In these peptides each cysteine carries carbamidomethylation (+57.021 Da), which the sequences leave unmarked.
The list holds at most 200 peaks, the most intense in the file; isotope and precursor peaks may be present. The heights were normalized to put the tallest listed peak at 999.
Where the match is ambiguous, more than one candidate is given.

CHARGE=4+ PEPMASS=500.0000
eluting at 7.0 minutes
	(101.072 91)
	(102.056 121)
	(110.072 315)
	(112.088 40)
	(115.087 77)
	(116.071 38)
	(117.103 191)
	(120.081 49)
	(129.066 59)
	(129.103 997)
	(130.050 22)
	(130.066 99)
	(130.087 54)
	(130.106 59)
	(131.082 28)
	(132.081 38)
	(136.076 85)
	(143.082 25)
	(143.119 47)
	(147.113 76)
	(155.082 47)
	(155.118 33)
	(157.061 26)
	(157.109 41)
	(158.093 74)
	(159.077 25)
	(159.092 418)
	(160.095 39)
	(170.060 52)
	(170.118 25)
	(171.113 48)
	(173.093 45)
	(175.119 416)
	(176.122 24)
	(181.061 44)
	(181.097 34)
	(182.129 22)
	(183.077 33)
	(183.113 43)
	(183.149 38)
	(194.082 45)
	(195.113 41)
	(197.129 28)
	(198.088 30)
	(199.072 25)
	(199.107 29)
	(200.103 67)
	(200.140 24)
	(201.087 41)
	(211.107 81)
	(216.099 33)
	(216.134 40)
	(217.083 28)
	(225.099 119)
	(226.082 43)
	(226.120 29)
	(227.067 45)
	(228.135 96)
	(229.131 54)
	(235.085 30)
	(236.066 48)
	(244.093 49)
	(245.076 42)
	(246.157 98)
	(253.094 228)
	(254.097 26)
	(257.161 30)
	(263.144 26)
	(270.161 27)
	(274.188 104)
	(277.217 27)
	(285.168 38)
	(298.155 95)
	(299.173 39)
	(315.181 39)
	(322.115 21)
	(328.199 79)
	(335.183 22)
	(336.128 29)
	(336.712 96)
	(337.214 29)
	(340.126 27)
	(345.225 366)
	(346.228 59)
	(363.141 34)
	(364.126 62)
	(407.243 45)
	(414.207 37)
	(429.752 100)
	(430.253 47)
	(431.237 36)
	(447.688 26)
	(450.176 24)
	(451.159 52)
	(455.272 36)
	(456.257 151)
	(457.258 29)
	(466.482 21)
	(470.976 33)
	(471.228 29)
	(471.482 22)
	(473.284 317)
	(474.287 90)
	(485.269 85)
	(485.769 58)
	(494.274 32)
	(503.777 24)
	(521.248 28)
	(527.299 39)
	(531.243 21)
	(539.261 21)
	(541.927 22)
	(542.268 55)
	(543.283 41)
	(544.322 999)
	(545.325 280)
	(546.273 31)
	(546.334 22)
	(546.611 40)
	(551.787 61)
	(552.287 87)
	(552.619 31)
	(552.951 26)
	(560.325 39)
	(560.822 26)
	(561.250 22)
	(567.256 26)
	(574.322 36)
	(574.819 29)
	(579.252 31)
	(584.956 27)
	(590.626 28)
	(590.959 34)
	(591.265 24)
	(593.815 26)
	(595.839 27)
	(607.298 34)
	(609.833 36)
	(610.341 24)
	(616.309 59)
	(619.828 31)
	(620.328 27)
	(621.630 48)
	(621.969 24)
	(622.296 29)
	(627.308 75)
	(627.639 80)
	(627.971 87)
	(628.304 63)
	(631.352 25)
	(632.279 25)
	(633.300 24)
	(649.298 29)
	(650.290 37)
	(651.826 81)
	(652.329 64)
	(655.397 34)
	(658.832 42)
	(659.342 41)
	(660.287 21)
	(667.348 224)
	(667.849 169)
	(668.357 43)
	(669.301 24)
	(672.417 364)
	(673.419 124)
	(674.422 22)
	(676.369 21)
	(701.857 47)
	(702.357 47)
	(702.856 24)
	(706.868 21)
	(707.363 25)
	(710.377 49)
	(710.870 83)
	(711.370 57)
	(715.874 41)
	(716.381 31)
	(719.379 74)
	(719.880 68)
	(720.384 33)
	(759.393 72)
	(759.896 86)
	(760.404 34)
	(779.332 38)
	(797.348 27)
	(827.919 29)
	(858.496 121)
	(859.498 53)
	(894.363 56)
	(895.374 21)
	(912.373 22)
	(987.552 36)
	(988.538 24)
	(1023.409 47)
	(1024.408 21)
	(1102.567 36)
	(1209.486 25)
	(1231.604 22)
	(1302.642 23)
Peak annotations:
101.072 → imm. Q
102.056 → imm. E
110.072 → imm. H
112.088 → imm. R-NH3
143.119 → internal VA-CO
157.109 → y1-H2O
158.093 → y1-NH3
159.092 → imm. W
160.095 → imm. W 13C
171.113 → internal VA
173.093 → internal AE-CO
175.119 → y1
176.122 → y1 13C
183.077 → internal AE-H2O
200.103 → internal AQ
200.140 → a2
201.087 → internal AE
211.107 → b2-NH3
216.099 → internal QD-CO
216.134 → internal SK
217.083 → internal ED-CO
225.099 → internal HS
227.067 → internal ED-H2O
228.135 → b2
229.131 → y2-NH3
244.093 → internal QD
245.076 → internal ED
246.157 → y2
253.094 → internal DH
254.097 → internal DH 13C
299.173 → internal AQV
315.181 → internal WK
322.115 → internal DHS-H2O
328.199 → y3-NH3
336.712 → y6 2+
337.214 → y6 2+ 13C
340.126 → internal DHS
345.225 → y3
346.228 → y3 13C
429.752 → y7 2+
430.253 → y7 2+ 13C
455.272 → y4-H2O
456.257 → y4-NH3
457.258 → y4-NH3 13C
473.284 → y4
474.287 → y4 13C
485.269 → y8-H2O 2+
485.769 → y8-H2O 2+ 13C
494.274 → y8 2+
527.299 → y5-NH3
539.261 → a5
544.322 → y5
545.325 → y5 13C
551.787 → y9 2+
552.287 → y14 3+
552.619 → y14 3+ 13C
552.951 → y14 3+ 13C2
561.250 → b10-H2O 2+
567.256 → b5
590.626 → y15 3+
590.959 → y15 3+ 13C
607.298 → y10-H2O 2+
616.309 → y10 2+
651.826 → y11 2+
652.329 → y11 2+ 13C
655.397 → y6-NH3
672.417 → y6
673.419 → y6 13C
674.422 → y6 13C2
706.868 → y12-H2O 2+
707.363 → y12-NH3 2+
715.874 → y12 2+
716.381 → y12 2+ 13C
759.393 → y13 2+
759.896 → y13 2+ 13C
760.404 → y13 2+ 13C2
827.919 → y14 2+
858.496 → y7
859.498 → y7 13C
1102.567 → y9
1231.604 → y10
1302.642 → y11
Suggested sequence: VQDHSKAEDEWKAQVAR (prob. 0.99)
Molecular formula: C85H133N27O29
Mass error: -2.7 ppm
Share of listed intensity explained: 56%
Protein match: Nuclear mitotic apparatus protein 1 (NUMA1, Q14980)
Protein positions: 1199-1215
Precursor neutral mass: 1995.971 Da
Stretches of unproven order: V1-Q2

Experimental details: Species: Homo sapiens. Sample details: material: peripheral blood mononuclear cells; treatment: inflammatory stimulation; extract: nuclear proteins; method: Q Exactive LC-MS/MS. The proteins underwent trypsin digestion. Fragmentation = HCD.